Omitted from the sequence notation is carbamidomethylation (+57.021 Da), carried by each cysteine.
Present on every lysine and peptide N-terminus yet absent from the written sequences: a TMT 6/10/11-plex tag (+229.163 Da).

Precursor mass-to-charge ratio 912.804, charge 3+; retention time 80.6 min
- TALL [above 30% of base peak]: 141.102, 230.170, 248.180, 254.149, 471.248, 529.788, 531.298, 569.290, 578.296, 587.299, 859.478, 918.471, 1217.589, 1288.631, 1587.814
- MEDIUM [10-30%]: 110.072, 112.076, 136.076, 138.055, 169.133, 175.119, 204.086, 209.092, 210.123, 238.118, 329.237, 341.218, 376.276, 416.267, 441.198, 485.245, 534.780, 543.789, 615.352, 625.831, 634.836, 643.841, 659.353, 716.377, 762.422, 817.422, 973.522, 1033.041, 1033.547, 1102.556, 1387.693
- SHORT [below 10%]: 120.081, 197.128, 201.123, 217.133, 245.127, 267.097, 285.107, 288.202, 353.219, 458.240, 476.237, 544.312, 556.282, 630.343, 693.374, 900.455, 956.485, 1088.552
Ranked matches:
- VSNGAGTM[Oxidation]SVSLVADENPFAQGALR [99%]
Modifications: oxidation on M8
Chemical formula: C113[13C]4H191N32[15N]O40S
Backbone bonds with an ion: 14 of 24
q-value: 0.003
Observed mass: 2735.390 Da
Fragment matches: 175.119 [y1], 288.202 [y2], 544.312 [y5], 615.352 [y6], 762.422 [y7], 859.478 [y8], 973.522 [y9], 1102.556 [y10], 1217.589 [y11], 1288.631 [y12], 1387.693 [y13], 1587.814 [y15], 329.237 [b1], 416.267 [b2], 956.485 [y9-NH3], 120.081 [F immonium], 230.170 [cleaved tag]

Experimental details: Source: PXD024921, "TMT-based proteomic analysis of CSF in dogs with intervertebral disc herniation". The sample originates from Canis lupus familiaris. Conditions of this sample: material: cerebrospinal fluid; multiplexed groups: intervertebral disc herniation and healthy control, with pooled internal standard. Proteolysis: trypsin. Data were collected on Q Exactive Plus.